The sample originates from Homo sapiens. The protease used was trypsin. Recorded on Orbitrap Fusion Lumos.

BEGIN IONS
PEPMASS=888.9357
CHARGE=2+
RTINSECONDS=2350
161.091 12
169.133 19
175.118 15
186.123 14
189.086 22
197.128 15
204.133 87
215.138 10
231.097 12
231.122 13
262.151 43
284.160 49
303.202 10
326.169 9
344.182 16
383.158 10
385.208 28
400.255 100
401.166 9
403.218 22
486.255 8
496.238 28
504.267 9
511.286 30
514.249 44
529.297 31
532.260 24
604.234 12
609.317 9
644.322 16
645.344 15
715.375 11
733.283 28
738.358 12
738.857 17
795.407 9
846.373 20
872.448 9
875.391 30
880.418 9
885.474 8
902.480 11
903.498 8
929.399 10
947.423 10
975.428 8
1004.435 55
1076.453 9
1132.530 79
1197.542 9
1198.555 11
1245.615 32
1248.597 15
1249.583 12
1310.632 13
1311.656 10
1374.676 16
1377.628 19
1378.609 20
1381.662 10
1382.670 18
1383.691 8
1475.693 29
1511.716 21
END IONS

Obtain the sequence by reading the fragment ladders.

The precursor, m/z 888.9357 with charge state 2+, has neutral mass 1775.857 Da.

Stepping through the y ions from the C-terminus, beginning from water plus a proton (19.018):
y2 204.133: +185.115 = a gap (could be G + K, in either order)
y3 303.202: +99.069 = V
y4 400.255: +97.053 = P
y5 529.297: +129.042 = E
y6 644.322: +115.025 = D
y8 875.391: +231.069 = a gap (could be A + C(+57.02), in either order)
y9 1004.435: +129.044 = E
y10 1132.530: +128.095 = K
y11 1245.615: +113.085 = L/I
y13 1475.693: +230.078 = a gap (could be E + T, in either order)
From the final y ion to the whole peptide (MH+): 301.17 = an unread stretch

b-ion ladder, read starting at the N-terminus, from a single proton (1.007):
b2 189.086: +188.079 = a gap (could be G + M, or S + T, in either order)
b4 403.218: +214.132 = a gap (could be L/I + T, in either order)
b5 532.260: +129.042 = E
b6 645.344: +113.084 = L/I
b8 902.480: +257.136 = a gap (could be A + W, or E + K, or R + T, in either order)
b(n) 1377.628: +475.148 = an unread stretch

Across the two ladders, b 189.086 to the complement of y 1475.693: 113.09 = L/I
Across the two ladders, b 403.218 to the complement of y 1475.693: 101.04 = T

So far the sequence reads <gap 188.079>LTELKE<gap 231.069>DEPV<gap 185.115>, with masses in place of the unread parts. Each L may be isoleucine.

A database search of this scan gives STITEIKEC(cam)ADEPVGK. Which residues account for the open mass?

The gap of 188.079 is ST, calculated 188.080.
The gap of 231.069 is C(cam)A, calculated 231.068.
The gap of 185.115 is GK, calculated 185.116.
Total: 1775.861 Da calculated, 1775.857 Da from the precursor.

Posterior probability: 99%
What each peak is: 161.091 a2 | 169.133 PV-CO internal | 186.123 y2-H2O | 189.086 b2 | 197.128 PV internal | 204.133 y2 | 215.138 TI internal | 231.097 TE internal | 284.160 b3-H2O | 303.202 y3 | 326.169 EPV internal | 344.182 ITE internal | 385.208 b4-H2O | 400.255 y4 | 403.218 b4 | 504.267 a5 | 511.286 y5-H2O | 514.249 b5-H2O | 529.297 y5 | 532.260 b5 | 644.322 y6 | 645.344 b6 | 738.358 y13++ | 738.857 y13++ M+1 | 875.391 y8 | 880.418 p-NH3++ | 902.480 b8 | 1004.435 y9 | 1132.530 y10 | 1245.615 y11 | 1377.628 b12 | 1475.693 y13